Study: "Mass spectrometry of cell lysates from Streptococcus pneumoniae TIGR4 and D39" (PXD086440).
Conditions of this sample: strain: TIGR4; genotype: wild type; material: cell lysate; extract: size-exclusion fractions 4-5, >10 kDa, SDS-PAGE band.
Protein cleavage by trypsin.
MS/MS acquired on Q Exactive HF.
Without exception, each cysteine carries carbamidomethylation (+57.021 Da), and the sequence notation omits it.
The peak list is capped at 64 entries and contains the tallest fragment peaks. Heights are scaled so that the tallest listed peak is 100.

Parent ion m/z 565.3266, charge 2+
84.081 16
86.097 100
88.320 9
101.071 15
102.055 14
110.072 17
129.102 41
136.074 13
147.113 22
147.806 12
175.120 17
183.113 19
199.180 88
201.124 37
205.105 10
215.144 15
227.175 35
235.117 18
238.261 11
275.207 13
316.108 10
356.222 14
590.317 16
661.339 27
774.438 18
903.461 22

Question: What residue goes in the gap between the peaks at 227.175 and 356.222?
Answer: Observed difference: 129.047. Matching residue: glutamate (E). Residue mass: 129.043.

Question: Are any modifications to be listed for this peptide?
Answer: The answer is no.

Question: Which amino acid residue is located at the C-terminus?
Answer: K, that is, lysine.

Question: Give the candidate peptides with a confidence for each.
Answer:
  LLELADEAKK [secure]

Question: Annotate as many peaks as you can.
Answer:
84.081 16 Imm-K-NH3
86.097 100 Imm-L/I
88.320 9 unassigned
101.071 15 unassigned
102.055 14 Imm-E
110.072 17 unassigned
129.102 41 y1-H2O
136.074 13 unassigned
147.113 22 y1
147.806 12 unassigned
175.120 17 unassigned
183.113 19 unassigned
199.180 88 a2
201.124 37 unassigned
205.105 10 unassigned
215.144 15 unassigned
227.175 35 b2
235.117 18 unassigned
238.261 11 unassigned
275.207 13 y2
316.108 10 unassigned
356.222 14 b3
590.317 16 y5
661.339 27 y6
774.438 18 y7
903.461 22 y8

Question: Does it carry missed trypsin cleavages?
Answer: Count: 1. Location: after K9.

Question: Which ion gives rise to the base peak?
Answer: That peak, m/z 86.097, is Imm-L/I: the immonium ion of leucine or isoleucine.

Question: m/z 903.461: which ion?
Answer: m/z 903.461, ion y8, the last 8 residues (ELADEAKK), charge 1+.